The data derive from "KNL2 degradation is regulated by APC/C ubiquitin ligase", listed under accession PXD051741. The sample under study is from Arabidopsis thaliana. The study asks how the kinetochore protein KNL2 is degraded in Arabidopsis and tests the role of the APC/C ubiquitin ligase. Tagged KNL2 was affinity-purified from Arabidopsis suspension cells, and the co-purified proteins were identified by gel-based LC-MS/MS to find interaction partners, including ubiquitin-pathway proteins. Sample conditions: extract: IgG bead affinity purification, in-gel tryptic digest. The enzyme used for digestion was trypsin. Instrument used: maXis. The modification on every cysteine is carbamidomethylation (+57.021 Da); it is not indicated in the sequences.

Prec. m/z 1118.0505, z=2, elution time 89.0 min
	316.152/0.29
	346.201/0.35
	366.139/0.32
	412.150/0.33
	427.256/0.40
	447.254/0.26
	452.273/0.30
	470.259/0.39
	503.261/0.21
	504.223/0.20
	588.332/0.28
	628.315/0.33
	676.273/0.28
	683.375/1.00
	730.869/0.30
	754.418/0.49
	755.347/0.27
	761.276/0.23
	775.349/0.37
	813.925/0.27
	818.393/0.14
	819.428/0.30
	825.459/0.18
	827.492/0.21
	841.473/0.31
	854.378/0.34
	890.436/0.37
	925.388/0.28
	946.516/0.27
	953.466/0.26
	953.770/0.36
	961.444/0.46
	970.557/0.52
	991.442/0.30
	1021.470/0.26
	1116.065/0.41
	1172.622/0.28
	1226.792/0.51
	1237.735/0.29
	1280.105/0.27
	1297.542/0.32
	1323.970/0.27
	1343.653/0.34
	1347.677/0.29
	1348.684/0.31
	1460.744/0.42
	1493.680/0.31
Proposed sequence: DTSGVSEVIYDMIAAGLSPGPR 0.90
Formula: C96H155N25O34S
Bond coverage: 7 of 21
Annotation: y7 at 683.375, y8 at 754.418, y9 at 825.459, y13 at 1347.677, y14 at 1460.744, y14++ at 730.869, b7 at 676.273, b8 at 775.349, b12 at 1297.542, y13 13C at 1348.684